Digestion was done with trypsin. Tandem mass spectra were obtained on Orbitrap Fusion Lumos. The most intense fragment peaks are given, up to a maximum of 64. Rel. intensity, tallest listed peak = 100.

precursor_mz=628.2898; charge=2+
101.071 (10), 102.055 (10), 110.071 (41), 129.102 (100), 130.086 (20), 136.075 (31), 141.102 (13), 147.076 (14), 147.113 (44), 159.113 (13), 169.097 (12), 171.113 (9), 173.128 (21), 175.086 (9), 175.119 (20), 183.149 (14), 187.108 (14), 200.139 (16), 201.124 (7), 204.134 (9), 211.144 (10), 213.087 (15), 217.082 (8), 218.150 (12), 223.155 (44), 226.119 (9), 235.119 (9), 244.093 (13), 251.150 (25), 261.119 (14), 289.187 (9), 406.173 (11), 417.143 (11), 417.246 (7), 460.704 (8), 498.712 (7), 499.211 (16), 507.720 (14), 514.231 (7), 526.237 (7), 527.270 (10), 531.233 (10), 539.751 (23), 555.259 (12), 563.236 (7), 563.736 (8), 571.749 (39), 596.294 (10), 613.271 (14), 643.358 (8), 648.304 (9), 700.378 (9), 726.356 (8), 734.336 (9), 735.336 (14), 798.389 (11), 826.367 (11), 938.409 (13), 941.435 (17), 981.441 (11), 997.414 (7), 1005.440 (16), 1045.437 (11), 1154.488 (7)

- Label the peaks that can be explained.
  [(147.076, "y(1)+"), (261.119, "y(2)+"), (526.237, "y(5)+"), (613.271, "y(6)+"), (726.356, "y(7)+"), (1045.437, "y(10)+"), (571.749, "y(11)++"), (211.144, "b(2)+"), (555.259, "b(11)++"), (244.093, "y(2)-NH3+"), (981.441, "y(10)-CH4SO+"), (539.751, "y(11)-CH4SO++"), (563.236, "y(11)-NH3++"), (183.149, "a(2)+"), (596.294, "precursor-CH4SO++"), (417.143, "PDGM[Oxidation] internal"), (101.071, "immonium Q"), (110.071, "immonium H"), (563.736, "y(11)-NH3++ M+1")]

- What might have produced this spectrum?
  IPDGM[Oxidation]ISGHANQ
Conf.: confident
Other candidates: nothing close

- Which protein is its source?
  Dipeptidase (CTM62_11175, A0A2G9IDE7), residues 186 to 197 (other genes whose proteins hold it: 11).